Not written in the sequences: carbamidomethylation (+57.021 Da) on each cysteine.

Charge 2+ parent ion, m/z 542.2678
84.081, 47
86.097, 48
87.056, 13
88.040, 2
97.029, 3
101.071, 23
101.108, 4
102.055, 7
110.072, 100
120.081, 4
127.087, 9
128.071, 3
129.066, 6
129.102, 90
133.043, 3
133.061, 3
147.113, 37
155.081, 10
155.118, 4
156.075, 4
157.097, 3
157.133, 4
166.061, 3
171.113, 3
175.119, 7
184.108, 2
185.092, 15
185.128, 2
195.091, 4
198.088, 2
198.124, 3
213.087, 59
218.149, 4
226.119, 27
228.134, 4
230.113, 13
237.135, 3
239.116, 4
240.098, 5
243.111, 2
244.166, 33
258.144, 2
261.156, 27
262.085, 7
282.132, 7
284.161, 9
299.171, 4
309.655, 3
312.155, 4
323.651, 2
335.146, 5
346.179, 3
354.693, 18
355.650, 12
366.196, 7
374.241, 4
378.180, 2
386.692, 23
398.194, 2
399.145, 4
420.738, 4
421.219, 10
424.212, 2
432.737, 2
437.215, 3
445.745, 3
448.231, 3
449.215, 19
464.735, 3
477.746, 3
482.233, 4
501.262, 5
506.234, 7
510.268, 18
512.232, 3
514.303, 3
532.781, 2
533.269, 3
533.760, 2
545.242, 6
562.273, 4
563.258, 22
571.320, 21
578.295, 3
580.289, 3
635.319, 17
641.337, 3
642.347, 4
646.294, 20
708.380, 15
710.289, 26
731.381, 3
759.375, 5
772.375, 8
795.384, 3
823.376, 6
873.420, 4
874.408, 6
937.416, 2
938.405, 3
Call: [Delta:H(2)C(2)]-EGVHGGM[Oxidation]INK [90%]
Mods: an acetaldehyde adduct on the N-terminus and oxidation on M7
Monoisotopic mass: 1082.5179 Da
Explained intensity: 73%
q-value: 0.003
From protein: Profilin (PFN1, A0A8C0PGH0)
Species: Canis lupus
Order not fixed by the main ion series: none
Fragment annotation: 147.113 is y1, 261.156 is y2, 374.241 is y3, 578.295 is y5, 635.319 is y6, 772.375 is y7, 386.692 is y7(2+), 464.735 is y9(2+), 213.087 is b2, 312.155 is b3, 449.215 is b4, 506.234 is b5, 563.258 is b6, 282.132 is b6(2+), 710.289 is b7, 355.650 is b7(2+), 823.376 is b8, 937.416 is b9, 129.102 is y1-18, 571.320 is y6-64, 708.380 is y7-64, 354.693 is y7-64(2+), 378.180 is y7-17(2+), 432.737 is y9-64(2+), 545.242 is b6-18, 646.294 is b7-64, 759.375 is b8-64, 873.420 is b9-64, 128.071 is a1, 185.092 is a2, 284.161 is a3, 421.219 is a4, 795.384 is a8, 510.268 is precursor-64(2+), 157.097 is int. GV, 228.134 is int. IN, 237.135 is int. VH, 262.085 is int. GGM[Oxidation], 399.145 is int. HGGM[Oxidation], 84.081 is Imm-K-17, 86.097 is Imm-L/I, 87.056 is Imm-N, 101.108 is Imm-K, 102.055 is Imm-E, 110.072 is Imm-H

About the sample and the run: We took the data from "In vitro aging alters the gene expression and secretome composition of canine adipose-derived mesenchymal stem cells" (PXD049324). The sample comes from Canis lupus familiaris. The study asks how in vitro aging (serial passaging) of canine adipose-derived mesenchymal stem cells changes their gene expression and secretome. Conditioned serum-free medium was collected from cells of six donors at passages 3 and 6 and analysed by LC-MS/MS proteomics. Sample conditions: strain: adipose-derived mesenchymal stem cells; material: secretome (conditioned culture medium); health: healthy donor; medium: serum-free DMEM low glucose, 48 h; extract: TCA/deoxycholate protein precipitation, trypsin digest. The peptides result from digestion with trypsin. Tandem mass spectra were obtained on Q Exactive Plus.